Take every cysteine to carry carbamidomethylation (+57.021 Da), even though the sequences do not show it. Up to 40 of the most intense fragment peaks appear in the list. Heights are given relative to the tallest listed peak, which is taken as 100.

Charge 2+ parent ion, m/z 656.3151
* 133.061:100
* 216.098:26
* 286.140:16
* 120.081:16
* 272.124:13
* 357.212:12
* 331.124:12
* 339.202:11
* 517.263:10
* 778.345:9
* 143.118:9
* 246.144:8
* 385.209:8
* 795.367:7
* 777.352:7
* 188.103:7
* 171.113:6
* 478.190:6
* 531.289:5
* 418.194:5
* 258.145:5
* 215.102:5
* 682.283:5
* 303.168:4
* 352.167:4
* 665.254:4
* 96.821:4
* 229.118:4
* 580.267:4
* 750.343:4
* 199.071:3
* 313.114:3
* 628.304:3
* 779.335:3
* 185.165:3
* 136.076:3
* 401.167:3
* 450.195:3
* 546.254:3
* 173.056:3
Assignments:
133.061,y(1)
216.098,b(2)
286.140,y(3)-NH3
120.081,F immonium
272.124,internal-VDG
331.124,b(3)
517.263,y(5)
778.345,b(7)-NH3
143.118,internal-GL-CO
246.144,y(2)
385.209,internal-GLVD
795.367,b(7)
777.352,b(7)-H2O
188.103,a(2)
171.113,internal-GL
478.190,b(4)
418.194,y(4)
215.102,internal-VD
682.283,b(6)
303.168,y(3)
352.167,internal-FFG
665.254,b(6)-NH3
229.118,y(2)-NH3
199.071,b(2)-NH3
313.114,b(3)-H2O
401.167,y(4)-NH3
450.195,a(4)
173.056,internal-DG
Candidate: NTDFFGLVDGLN
Conf.: firm, 99%
Mods: none; Chemical formula: C59H86N14O20; Calculated mass: 1310.6143 Da; Error: +1.0 ppm; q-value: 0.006; Specificity: one end was not made by the enzyme; Residues the ladder does not order: N1-T2, F5-G6

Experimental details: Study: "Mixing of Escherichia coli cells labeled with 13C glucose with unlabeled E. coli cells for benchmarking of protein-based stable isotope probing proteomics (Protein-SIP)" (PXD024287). Species of origin: Escherichia coli. The peptides come from proteins digested with trypsin. Recorded with HCD fragmentation (instrument: Q Exactive Plus).